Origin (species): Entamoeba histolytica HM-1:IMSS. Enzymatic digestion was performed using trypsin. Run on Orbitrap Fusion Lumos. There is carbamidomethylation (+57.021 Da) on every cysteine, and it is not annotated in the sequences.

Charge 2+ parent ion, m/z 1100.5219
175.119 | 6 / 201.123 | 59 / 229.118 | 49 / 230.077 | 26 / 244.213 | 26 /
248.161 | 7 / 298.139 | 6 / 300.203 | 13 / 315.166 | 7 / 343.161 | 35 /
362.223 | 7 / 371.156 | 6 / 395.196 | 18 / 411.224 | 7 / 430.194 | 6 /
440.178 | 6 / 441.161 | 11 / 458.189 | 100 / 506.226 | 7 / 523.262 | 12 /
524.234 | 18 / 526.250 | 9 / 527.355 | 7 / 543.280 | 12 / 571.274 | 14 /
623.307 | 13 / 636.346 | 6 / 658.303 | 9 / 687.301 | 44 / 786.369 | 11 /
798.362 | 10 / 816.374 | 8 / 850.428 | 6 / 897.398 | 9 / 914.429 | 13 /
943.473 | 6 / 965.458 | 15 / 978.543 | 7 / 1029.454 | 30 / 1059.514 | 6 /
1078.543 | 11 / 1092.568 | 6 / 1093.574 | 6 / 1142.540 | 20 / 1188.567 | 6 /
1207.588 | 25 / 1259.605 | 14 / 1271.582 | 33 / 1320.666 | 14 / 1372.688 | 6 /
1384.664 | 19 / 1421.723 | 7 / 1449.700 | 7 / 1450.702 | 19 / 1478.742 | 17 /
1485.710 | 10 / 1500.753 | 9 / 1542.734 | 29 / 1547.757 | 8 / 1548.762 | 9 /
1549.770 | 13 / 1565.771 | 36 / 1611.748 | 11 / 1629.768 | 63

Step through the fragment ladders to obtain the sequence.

For the precursor at m/z 1100.5219 in charge state 2+, the neutral mass is 2199.029 Da.

Take water plus a proton (19.018) as the start and read the y series from the C-terminus:
y2 248.161: +229.143 = maybe K + T; order not shown
y3 395.196: +147.035 = M(+15.99)
y4 524.234: +129.038 = E
y5 687.301: +163.067 = Y
y6 786.369: +99.068 = V
y7 914.429: +128.060 = Q
y8 1029.454: +115.025 = D
y9 1142.540: +113.086 = L/I
y10 1271.582: +129.042 = E
y11 1384.664: +113.082 = L/I
y12 1485.710: +101.046 = T
y13 1542.734: +57.024 = G
y14 1629.768: +87.034 = S
From the last y ion to the intact peptide (MH+): 570.27 = an unassigned stretch

b ladder, starting at 1.007 for a proton, read from the N-terminus:
b2 229.118: +228.111 = maybe D + L/I, or E + V, or M + P; order not shown
b3 343.161: +114.043 = N
b4 458.189: +115.028 = D
b5 571.274: +113.085 = L/I
b6 658.303: +87.029 = S
b8 816.374: +158.071 = maybe A + S, or G + T; order not shown

So far the sequence reads <228.111>NDLSGTLELDQVYEM(+15.99)<229.143>, with masses in place of the unread parts. Each L may be isoleucine.

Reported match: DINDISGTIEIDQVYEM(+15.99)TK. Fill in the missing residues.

DI accounts for the 228.111 gap (calc. 228.111).
TK accounts for the 229.143 gap (calc. 229.143).
The peptide's calculated mass is 2199.025 Da.

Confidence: 0.99
Fragment ions:
201.12 a2
229.12 b2
230.08 int ND
248.16 y2
315.17 a3
343.16 b3
395.20 y3
430.19 a4
440.18 b4-H2O
441.16 b4-NH3
458.19 b4
506.23 y4-H2O
524.23 y4
543.28 a5
571.27 b5
623.31 y5-CH4SO
658.30 b6
687.30 y5
786.37 y6
798.36 b8-H2O
816.37 b8
850.43 y7-CH4SO
897.40 y7-NH3
914.43 y7
965.46 y8-CH4SO
1029.45 y8
1078.54 y9-CH4SO
1142.54 y9
1207.59 y10-CH4SO
1271.58 y10
1320.67 y11-CH4SO
1384.66 y11
1421.72 y12-CH4SO
1478.74 y13-CH4SO
1485.71 y12
1542.73 y13
1565.77 y14-CH4SO
1611.75 y14-H2O
1629.77 y14